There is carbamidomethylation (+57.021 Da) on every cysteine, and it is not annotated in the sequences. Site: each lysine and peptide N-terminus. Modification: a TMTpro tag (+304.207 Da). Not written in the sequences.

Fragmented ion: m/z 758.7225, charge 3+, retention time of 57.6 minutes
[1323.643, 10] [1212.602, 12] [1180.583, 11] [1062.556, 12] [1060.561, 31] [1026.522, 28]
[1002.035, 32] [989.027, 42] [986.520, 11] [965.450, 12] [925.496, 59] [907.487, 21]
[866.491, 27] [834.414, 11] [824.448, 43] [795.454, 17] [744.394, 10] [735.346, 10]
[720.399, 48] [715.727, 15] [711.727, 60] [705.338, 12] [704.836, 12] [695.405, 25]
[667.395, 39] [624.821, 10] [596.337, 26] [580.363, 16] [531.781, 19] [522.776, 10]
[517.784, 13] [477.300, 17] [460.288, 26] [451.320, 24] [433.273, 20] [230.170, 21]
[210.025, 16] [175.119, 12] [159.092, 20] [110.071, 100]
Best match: QYVETHWCAQSEK
Estimated confidence: 99%
Modified residues: only the fixed ones; Elemental formula: C88[13C]14H154N22[15N]4O30S; Monoisotopic mass: 2273.1396 Da; Error: +2.7 ppm; Matched intensity: 57%; Source protein: Importin-9 (Ipo9, Q91YE6); Residues: 83-95; Species: Mus musculus; Residues the ladder does not order: none
Peak annotations: imm(H) = 110.071 | imm(W) = 159.092 | b1 = 433.273 | y1 = 451.320 | b6-H2O++ = 522.776 | b6++ = 531.781 | y2 = 580.363 | b2 = 596.337 | b7++ = 624.821 | y3 = 667.395 | b3 = 695.405 | b8++ = 704.836 | b8++ iso1 = 705.338 | y4 = 795.454 | b4 = 824.448 | y5 = 866.491 | b5-H2O = 907.487 | b5 = 925.496 | y6 = 1026.522 | b6 = 1062.556 | y7 = 1212.602

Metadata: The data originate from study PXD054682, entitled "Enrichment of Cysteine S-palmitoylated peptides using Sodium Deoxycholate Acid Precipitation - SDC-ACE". Species in the dataset: Acyrthosiphon pisum and Mus musculus. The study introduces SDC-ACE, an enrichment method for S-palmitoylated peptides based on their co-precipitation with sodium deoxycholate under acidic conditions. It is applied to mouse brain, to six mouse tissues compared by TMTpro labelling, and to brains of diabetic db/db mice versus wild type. Protease for the digest: trypsin. Fragmentation technique: HCD.